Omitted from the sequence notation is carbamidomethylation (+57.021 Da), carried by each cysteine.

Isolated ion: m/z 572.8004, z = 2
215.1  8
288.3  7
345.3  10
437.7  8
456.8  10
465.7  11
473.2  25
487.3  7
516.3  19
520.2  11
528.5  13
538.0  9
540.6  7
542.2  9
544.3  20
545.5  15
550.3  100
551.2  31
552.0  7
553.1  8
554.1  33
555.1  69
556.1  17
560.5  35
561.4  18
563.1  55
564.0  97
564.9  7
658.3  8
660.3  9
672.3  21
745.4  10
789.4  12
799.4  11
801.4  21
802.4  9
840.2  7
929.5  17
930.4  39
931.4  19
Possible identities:
1. ITEEQANALR [99%]
Calculated monoisotopic mass: 1143.5884 Da | Error: -1.9 ppm | Share of listed intensity explained: 35% | Taxon: Ceratopteris richardii | Measured neutral mass: 1143.586 Da
Peak annotations: 215.1 b2; 288.3 y2; 465.7 y8++; 473.2 b4 or y4; 516.3 y9++; 544.3 y5; 564.0 precursor-H2O++; 672.3 b6 or y6; 801.4 y7; 802.4 y7 isotope; 930.4 y8; 931.4 y8 isotope

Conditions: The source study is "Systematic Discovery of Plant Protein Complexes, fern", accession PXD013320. Sample species: Ceratopteris richardii. For digestion, trypsin was used. Instrument used: Orbitrap Fusion. Expect fragment mass errors of up to 0.5 m/z.